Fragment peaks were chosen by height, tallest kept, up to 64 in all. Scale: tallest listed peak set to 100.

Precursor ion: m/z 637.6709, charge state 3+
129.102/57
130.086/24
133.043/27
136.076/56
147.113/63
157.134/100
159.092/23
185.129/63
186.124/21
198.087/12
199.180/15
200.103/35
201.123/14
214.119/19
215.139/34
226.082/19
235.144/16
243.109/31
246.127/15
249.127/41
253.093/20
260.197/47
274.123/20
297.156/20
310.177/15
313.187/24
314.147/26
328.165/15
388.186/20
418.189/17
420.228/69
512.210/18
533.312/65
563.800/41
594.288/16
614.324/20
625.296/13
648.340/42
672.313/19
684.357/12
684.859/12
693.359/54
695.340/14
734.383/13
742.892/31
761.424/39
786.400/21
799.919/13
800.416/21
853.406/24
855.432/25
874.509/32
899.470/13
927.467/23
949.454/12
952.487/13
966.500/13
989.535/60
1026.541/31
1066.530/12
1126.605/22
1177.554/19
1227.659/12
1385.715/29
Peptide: LAQNVGTTHDLLDIC(+57.02)LK
Confidence: very strong
Calculated mass: 1909.9931 Da
Mass error: -1.2 ppm
Backbone bonds with an ion: 15 of 16
Taxon: Homo sapiens
Precursor neutral mass: 1909.991 Da
Stretches of unproven order: G6-T7
Ion assignments:
mz,ion
147.113,y1 +K
260.197,y2 +L
420.228,y3 +C(+57.02)
533.312,y4 +I
648.340,y5 +D
761.424,y6 +L
874.509,y7 +L
989.535,y8 +D
563.800,y9²⁺ +H
614.324,y10²⁺ +T
1385.715,y12 +GT
693.359,y12²⁺
742.892,y13²⁺ +V
799.919,y14²⁺ +N
899.470,y16²⁺ +AQ
185.129,b2 +LA
313.187,b3 +Q
129.102,y1-H2O
130.086,y1-NH3
734.383,y13-NH3²⁺
855.432,y15-NH3²⁺
157.134,a2
186.124,internal NV-CO
200.103,internal AQ
214.119,internal NV
243.109,internal QN
246.127,internal IC(+57.02)-CO
253.093,internal HD
274.123,internal IC(+57.02)
314.147,internal AQN
133.043,imm(C(cam))
800.416,y14²⁺ 13C

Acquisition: Sampled organism(s): Homo sapiens. Ions fragmented via HCD.